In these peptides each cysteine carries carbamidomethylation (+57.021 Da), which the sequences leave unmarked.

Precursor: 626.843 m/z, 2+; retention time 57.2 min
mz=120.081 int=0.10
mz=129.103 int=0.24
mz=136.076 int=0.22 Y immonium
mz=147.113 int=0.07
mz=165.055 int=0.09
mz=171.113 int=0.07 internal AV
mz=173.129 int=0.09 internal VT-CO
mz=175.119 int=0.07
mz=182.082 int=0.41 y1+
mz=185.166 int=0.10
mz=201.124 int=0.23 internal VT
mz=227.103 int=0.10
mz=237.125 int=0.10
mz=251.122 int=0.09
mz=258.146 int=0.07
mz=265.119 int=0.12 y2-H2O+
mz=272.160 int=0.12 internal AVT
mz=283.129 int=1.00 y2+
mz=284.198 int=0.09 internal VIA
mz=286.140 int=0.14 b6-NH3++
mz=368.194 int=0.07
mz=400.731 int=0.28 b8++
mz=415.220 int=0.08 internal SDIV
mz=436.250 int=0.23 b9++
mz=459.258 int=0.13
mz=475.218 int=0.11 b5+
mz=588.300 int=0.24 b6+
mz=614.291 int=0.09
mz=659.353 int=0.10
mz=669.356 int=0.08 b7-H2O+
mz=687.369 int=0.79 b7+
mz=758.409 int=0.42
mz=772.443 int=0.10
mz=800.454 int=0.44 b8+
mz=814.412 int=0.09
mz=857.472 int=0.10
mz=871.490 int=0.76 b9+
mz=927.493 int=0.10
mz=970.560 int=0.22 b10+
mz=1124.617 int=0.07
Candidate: SGKSDIVIAVTY (very high, 99%)
Modifications: none | Molecular formula: C56H93N13O19 | Intensity explained: 71% | Cleavages seen: 7 of 11 | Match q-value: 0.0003 | Species: Mus musculus | Measured neutral mass: 1251.671 Da | Order not shown by the fragments: S1-D5

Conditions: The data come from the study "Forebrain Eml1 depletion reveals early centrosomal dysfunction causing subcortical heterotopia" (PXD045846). Species sampled: Mus musculus. The digestion used trypsin. Peptides were fragmented with HCD and the spectra were recorded on Q Exactive.